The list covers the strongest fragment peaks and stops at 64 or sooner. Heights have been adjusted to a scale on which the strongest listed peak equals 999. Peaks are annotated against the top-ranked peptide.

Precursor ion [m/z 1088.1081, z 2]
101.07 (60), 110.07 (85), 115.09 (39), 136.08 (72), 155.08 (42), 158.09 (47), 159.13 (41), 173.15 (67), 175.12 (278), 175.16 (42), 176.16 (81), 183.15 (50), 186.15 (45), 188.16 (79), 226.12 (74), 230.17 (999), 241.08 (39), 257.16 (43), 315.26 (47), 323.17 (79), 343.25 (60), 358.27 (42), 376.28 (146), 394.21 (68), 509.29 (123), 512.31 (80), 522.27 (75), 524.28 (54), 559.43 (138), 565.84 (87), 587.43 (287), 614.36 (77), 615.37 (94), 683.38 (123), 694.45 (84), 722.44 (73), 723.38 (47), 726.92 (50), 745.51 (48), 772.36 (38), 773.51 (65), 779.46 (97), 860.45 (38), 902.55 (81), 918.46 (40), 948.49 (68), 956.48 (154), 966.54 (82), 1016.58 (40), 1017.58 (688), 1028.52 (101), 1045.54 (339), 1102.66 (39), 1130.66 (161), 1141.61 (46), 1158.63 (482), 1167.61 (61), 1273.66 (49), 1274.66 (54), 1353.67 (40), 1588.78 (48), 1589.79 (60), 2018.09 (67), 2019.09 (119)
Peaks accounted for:
175.12 y1 +R
524.28 y4 +SYV
723.38 y6 +AQ
948.49 y8 +PQ
1045.54 y9 +P
1158.63 y10 +L
1273.66 y11 +D
1588.78 y13 +WE
587.43 b1 +[+229.1629]-K[+229.1629]
773.51 b2 +W
902.55 b3 +E
1017.58 b4 +D
1130.66 b5 +L
726.92 b8++ +PPQ
158.09 y1-NH3
257.16 y2-NH3
1028.52 y9-NH3
559.43 a1
745.51 a2
226.12 internal PQ
323.17 internal PPQ
394.21 internal PPQA
522.27 internal PPQAQ
101.07 Imm-Q
136.08 Imm-Y
230.17 cleaved tag
1274.66 y11 13C
1589.79 y13 13C
Proposed peptide: [+229.1629]-K[+229.1629]WEDLPPQAQSYVR
Reliability: 0.99
Elemental formula: C94[13C]8H157N23[15N]2O27; Bonds covered: 9 of 13; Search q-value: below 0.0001; From protein: Adenylosuccinate synthetase isozyme 1 (Adss1, P28650); Residues: 418-431; Species: Mus musculus; Residues the ladder does not order: P7-Q8, A9-Q10, S11-V13

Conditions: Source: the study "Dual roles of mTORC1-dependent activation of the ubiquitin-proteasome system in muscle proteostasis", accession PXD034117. Organism: Mus musculus. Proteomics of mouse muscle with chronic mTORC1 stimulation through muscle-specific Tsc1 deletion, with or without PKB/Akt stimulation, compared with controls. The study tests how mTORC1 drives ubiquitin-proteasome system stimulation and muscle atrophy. Conditions of this sample: material: skeletal muscle. For digestion, trypsin was used. Instrument | Q Exactive HF.